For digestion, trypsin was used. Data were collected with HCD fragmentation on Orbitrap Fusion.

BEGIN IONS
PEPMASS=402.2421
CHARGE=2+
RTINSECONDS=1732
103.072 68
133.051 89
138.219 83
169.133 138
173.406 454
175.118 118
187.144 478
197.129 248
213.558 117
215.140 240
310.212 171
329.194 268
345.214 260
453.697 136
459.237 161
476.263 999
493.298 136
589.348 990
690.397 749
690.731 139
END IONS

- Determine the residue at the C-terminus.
  Arginine (R)

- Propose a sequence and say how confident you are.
  ITIFGPR - high, 99%

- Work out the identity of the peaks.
  175.118  y1
187.144  a2
197.129  b2-H2O
215.140  b2
310.212  b3-H2O
329.194  y3
459.237  y4-NH3
476.263  y4
589.348  y5
690.397  y6

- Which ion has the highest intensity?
  Assignment for m/z 476.263: y4, i.e. the last 4 residues (FGPR), charge 1+.

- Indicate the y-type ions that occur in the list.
  y1, y3, y4, y5 and y6.

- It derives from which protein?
  Cysteine desulfurase (sufS, A0A0D8FY97), residues 329 to 335.

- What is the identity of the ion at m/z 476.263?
  mz=476.263; ion=y4; description=the last 4 residues (FGPR), charge 1+